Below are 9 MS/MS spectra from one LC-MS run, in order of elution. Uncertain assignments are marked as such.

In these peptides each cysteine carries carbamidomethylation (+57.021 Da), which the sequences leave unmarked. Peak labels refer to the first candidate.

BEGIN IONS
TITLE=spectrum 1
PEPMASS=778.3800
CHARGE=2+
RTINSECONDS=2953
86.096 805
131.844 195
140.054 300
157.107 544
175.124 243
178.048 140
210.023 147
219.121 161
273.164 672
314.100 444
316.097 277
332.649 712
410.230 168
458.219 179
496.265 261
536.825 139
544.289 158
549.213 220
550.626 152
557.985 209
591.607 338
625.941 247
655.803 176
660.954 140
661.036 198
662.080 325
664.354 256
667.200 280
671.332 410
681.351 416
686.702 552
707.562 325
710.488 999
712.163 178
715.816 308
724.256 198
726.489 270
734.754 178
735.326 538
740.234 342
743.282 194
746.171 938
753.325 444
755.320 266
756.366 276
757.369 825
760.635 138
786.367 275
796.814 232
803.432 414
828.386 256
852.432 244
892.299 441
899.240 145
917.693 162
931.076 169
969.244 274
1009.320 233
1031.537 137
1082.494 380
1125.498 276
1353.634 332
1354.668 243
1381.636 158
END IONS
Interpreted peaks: no assignments
ID: not identified

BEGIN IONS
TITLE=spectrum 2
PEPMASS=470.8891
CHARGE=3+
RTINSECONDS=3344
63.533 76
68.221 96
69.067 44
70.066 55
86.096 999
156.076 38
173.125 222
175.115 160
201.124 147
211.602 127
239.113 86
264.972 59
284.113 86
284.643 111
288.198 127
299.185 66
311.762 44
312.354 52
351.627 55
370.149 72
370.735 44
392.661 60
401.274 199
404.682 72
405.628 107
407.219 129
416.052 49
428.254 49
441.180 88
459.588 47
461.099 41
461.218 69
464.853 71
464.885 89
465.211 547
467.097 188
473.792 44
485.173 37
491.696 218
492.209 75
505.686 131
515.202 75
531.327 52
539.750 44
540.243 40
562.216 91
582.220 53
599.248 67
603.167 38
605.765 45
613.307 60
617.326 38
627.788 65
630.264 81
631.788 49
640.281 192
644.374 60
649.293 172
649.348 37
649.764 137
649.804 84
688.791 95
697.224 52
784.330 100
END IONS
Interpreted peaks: no assignments
ID: no confident match

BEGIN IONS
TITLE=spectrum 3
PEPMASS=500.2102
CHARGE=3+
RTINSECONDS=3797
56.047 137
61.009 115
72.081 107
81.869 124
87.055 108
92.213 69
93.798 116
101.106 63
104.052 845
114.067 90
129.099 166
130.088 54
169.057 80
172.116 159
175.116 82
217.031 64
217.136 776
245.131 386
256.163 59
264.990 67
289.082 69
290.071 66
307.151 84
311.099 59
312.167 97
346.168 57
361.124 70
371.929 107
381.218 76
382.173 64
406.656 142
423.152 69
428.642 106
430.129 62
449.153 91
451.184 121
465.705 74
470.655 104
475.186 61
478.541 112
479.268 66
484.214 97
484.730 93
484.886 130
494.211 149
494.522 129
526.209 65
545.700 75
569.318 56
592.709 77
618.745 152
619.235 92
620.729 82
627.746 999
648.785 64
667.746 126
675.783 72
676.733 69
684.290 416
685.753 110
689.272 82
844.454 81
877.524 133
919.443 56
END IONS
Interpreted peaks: no assignments
ID: no peptide assigned

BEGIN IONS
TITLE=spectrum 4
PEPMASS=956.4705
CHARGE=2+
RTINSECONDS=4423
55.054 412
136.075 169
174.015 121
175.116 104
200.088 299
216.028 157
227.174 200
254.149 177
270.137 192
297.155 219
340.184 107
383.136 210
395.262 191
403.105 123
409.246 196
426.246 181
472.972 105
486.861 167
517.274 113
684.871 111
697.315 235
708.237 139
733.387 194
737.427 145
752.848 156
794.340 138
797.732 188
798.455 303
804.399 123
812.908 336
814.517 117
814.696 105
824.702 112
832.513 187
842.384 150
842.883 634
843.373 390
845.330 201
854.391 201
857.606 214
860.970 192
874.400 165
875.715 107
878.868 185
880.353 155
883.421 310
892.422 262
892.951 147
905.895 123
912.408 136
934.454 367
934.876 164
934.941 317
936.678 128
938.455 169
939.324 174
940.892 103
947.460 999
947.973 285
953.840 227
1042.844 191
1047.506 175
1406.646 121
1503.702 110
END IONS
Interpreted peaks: no assignments
ID: not identified

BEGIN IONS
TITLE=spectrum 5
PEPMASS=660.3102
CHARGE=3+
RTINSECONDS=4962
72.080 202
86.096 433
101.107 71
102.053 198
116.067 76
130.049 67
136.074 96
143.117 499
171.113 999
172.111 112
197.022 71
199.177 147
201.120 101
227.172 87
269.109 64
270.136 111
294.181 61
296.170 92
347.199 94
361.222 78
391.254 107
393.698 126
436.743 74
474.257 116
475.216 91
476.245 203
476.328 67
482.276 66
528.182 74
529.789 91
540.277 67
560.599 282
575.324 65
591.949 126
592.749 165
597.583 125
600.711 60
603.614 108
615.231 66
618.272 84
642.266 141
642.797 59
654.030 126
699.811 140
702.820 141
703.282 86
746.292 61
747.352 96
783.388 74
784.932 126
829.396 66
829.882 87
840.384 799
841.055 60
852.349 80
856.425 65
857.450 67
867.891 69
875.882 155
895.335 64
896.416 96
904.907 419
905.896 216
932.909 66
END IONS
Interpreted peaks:
mz,ion
171.113,b2
840.384,y15(2+)
143.117,a2
86.096,Imm-L/I
904.907,y16(2+)
560.599,y15(3+)
476.245,y4
72.080,Imm-V
592.749,y10(2+)
699.811,y12(2+)
172.111,y3-H2O(2+)
603.614,y16(3+)
896.416,y16-NH3(2+)
361.222,y3
575.324,y5
ID: AVEPLADVLEDDDVDSVR with a sodium ion in place of a proton (+21.982 Da) (unlocalised) 0.35

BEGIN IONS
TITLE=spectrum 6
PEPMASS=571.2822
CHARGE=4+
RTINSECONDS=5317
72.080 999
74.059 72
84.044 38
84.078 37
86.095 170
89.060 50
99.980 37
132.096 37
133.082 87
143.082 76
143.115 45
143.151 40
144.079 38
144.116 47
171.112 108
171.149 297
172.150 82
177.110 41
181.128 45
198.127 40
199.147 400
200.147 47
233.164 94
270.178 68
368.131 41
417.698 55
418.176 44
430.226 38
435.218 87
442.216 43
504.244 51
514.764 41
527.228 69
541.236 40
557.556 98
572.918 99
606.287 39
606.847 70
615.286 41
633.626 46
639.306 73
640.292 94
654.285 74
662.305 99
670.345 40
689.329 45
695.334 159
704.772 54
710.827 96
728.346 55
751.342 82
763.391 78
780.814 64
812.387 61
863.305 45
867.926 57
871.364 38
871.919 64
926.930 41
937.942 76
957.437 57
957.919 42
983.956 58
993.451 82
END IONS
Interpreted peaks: no assignments
ID: no reliable match

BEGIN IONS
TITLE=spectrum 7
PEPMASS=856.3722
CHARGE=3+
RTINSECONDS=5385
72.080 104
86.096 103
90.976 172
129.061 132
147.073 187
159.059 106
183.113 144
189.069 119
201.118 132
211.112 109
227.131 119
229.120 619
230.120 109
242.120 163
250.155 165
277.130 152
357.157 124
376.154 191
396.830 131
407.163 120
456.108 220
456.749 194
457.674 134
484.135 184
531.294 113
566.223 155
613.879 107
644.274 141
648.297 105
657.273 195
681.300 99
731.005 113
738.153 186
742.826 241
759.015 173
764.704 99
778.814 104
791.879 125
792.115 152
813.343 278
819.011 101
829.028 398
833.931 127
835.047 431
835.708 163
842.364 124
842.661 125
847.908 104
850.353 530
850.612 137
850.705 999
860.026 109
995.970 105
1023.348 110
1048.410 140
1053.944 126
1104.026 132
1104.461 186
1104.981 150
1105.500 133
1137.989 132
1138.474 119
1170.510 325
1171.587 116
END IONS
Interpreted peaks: no assignments
ID: unidentified

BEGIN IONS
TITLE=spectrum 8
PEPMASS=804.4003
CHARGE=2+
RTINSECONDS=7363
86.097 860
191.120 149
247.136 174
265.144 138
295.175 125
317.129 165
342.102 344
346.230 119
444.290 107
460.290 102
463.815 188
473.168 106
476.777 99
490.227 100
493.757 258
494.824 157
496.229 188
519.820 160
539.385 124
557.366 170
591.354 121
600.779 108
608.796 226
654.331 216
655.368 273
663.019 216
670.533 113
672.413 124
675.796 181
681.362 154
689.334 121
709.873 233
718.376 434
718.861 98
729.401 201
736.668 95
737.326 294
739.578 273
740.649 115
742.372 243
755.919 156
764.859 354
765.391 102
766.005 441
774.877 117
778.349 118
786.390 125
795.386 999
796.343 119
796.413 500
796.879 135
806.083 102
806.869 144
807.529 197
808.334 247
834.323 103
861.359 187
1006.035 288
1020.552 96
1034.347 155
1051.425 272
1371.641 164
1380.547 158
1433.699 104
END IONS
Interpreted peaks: no assignments
ID: no confident match

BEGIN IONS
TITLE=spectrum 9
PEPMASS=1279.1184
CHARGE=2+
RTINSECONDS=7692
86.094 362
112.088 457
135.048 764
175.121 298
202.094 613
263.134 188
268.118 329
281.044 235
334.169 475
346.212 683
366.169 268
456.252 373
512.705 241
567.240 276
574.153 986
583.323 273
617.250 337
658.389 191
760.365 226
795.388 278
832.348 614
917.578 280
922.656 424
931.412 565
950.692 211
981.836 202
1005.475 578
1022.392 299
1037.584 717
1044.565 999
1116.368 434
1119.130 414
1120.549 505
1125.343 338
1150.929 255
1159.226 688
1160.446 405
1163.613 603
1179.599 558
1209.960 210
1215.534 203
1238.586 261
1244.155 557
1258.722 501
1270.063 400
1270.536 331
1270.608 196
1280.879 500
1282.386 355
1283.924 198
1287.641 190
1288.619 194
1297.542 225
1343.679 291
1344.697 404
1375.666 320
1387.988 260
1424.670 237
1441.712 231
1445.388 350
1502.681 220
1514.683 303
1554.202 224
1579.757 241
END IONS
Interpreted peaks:
mz,ion
1044.565,y10
832.348,b7
931.412,b8
112.088,Imm-R-NH3
456.252,y4-H2O
86.094,Imm-L/I
175.121,y1
1441.712,y14-NH3
1270.608,precursor-NH3(2+)
658.389,y6
ID: AVYVDFDVPADLADSAVEALEVAR and a sodium ion in place of a proton (+21.982 Da), position not fixed by the fragments 0.40

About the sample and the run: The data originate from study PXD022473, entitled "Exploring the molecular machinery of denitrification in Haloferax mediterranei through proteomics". Species sampled: Haloferax mediterranei ATCC 33500. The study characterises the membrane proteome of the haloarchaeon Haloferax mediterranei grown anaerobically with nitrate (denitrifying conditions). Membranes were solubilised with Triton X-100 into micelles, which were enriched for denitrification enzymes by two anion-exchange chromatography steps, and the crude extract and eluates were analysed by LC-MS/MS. Membrane pellet solubilised with Triton X-100, enriched by DEAE-Sepharose then Q-Sepharose; TCA precipitation, reduction, alkylation, trypsin in-solution digestion, C18 desalting; Agilent 1290 LC with AdvanceBio peptide mapping column, 6550 QTOF, positive ESI, Auto MS/MS top 20. Sample conditions: strain: R-4 (ATCC 33500); material: membrane fraction (detergent micelles); genotype: wild type; treatment: anaerobic with 50 mM nitrate (denitrifying); time: 6 days anaerobic incubation; medium: 20% salt water with 0.5% yeast extract; extract: Triton X-100 solubilised membrane proteins; method: reversed-phase peptide LC, positive ESI QTOF, Auto MS/MS. Proteins were proteolysed with trypsin. Which fragmentation method? CID.